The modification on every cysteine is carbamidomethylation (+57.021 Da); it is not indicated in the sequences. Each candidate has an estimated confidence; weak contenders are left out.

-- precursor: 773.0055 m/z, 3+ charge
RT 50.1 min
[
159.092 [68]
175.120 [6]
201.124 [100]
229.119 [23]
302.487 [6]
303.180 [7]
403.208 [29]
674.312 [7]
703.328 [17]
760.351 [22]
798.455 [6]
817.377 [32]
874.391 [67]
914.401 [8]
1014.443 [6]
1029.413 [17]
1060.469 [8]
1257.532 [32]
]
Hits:
1) DIDSSRPQDQDWGGGGGWGGGGR: probable, 90%
Mass error: +1.8 ppm; Bonds covered: 10 of 22; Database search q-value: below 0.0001; Measured neutral mass: 2315.995 Da; Order not fixed by the main ion series: D1-I2, D3-R6, P7-D9, Q10-D11, G16-W18
Peak identities:
175.120 y1+
403.208 y5+
703.328 y8+
760.351 y9+
817.377 y10+
874.391 y11+
1060.469 y12+
229.119 b2+
674.312 b6+
1014.443 b9+
1257.532 b11+
201.124 a2+
159.092 immonium W

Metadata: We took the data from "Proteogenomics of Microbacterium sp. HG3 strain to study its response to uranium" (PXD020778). The analysed material came from Microbacterium sp. Recorded for this sample: strain: HG3. The proteins were cleaved with trypsin. Measured on Q Exactive HF.